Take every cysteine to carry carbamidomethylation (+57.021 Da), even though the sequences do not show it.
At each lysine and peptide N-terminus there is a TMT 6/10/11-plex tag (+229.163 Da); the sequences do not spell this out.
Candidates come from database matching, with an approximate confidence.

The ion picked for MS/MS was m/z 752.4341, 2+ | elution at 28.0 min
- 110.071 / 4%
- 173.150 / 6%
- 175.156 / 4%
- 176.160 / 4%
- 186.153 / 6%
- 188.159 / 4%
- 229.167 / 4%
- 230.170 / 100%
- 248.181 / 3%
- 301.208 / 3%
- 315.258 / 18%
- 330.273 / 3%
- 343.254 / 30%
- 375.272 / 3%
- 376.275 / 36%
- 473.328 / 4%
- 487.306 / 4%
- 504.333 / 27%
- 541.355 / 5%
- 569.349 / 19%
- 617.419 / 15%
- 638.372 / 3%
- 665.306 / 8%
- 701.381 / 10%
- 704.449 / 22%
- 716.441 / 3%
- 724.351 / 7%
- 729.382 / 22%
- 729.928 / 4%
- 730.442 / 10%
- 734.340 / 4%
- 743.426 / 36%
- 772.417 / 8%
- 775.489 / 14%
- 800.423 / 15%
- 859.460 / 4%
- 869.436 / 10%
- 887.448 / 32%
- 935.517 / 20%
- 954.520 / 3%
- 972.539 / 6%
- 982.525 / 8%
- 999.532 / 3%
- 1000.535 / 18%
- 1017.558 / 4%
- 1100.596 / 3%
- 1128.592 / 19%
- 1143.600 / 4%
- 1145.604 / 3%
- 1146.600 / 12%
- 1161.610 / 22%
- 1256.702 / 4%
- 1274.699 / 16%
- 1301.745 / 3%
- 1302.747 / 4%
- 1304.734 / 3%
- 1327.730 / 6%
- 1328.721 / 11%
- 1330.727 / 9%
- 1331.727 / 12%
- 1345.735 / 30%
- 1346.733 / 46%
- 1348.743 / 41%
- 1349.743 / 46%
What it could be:
1) LM(diox)YFALQK (prob. 85%)
Mods: dioxidation on M2; Formula: C65[13C]8H116N12[15N]2O17S; Theoretical neutral mass: 1502.8573 Da; Error: -2.4 ppm; Share of listed intensity explained: 45%; Bond coverage: 4 of 7; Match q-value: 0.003; Measured neutral mass: 1502.854 Da; Residues the ladder does not order: M2-A5
Peak labels:
- 110.071 / 4% ?
- 173.150 / 6% ?
- 175.156 / 4% ?
- 176.160 / 4% ?
- 186.153 / 6% ?
- 188.159 / 4% ?
- 229.167 / 4% ?
- 230.170 / 100% whole tag
- 248.181 / 3% ?
- 301.208 / 3% ?
- 315.258 / 18% a1
- 330.273 / 3% ?
- 343.254 / 30% b1
- 375.272 / 3% ?
- 376.275 / 36% y1
- 473.328 / 4% ?
- 487.306 / 4% y2-NH3
- 504.333 / 27% y2
- 541.355 / 5% ?
- 569.349 / 19% ?
- 617.419 / 15% y3
- 638.372 / 3% ?
- 665.306 / 8% ?
- 701.381 / 10% ?
- 704.449 / 22% ?
- 716.441 / 3% ?
- 724.351 / 7% ?
- 729.382 / 22% ?
- 729.928 / 4% ?
- 730.442 / 10% ?
- 734.340 / 4% ?
- 743.426 / 36% precursor-H2O++
- 772.417 / 8% ?
- 775.489 / 14% ?
- 800.423 / 15% ?
- 859.460 / 4% a5
- 869.436 / 10% b5-H2O
- 887.448 / 32% b5
- 935.517 / 20% ?
- 954.520 / 3% ?
- 972.539 / 6% a6
- 982.525 / 8% b6-H2O
- 999.532 / 3% ?
- 1000.535 / 18% b6
- 1017.558 / 4% ?
- 1100.596 / 3% a7
- 1128.592 / 19% b7
- 1143.600 / 4% ?
- 1145.604 / 3% ?
- 1146.600 / 12% ?
- 1161.610 / 22% y7
- 1256.702 / 4% ?
- 1274.699 / 16% ?
- 1301.745 / 3% ?
- 1302.747 / 4% ?
- 1304.734 / 3% ?
- 1327.730 / 6% ?
- 1328.721 / 11% ?
- 1330.727 / 9% ?
- 1331.727 / 12% ?
- 1345.735 / 30% ?
- 1346.733 / 46% ?
- 1348.743 / 41% ?
- 1349.743 / 46% ?

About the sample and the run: organism=Homo sapiens. Conditions of this sample: material: vitreous humor. Enzymatic digestion was performed using trypsin. Spectra from Orbitrap Exploris 480, fragmentation method HCD.